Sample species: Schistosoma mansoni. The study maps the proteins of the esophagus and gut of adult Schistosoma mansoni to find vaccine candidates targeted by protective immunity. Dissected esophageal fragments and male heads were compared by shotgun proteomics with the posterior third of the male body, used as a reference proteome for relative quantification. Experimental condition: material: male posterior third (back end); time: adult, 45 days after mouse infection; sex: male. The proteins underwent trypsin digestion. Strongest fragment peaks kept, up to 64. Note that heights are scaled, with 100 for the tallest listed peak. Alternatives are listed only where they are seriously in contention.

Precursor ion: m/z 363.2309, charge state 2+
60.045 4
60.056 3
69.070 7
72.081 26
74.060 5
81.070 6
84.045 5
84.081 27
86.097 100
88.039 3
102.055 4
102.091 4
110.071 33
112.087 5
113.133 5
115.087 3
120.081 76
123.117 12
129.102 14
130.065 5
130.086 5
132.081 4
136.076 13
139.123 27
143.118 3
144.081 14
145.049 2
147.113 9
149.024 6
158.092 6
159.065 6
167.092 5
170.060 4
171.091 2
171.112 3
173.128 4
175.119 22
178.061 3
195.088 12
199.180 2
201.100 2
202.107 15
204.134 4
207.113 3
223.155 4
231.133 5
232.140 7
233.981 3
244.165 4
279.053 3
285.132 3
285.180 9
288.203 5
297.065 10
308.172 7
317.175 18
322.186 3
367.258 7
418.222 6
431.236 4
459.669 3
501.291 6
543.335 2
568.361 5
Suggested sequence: VATLPPK (fair, 80%)
Precursor neutral mass: 724.447 Da
Interpreted peaks:
  72.081 imm V
  74.060 imm T
  84.081 imm K-NH3
  86.097 imm L/I
  129.102 y1-H2O+
  130.086 y1-NH3+
  143.118 a2+
  147.113 y1+
  171.112 b2+
  244.165 y2+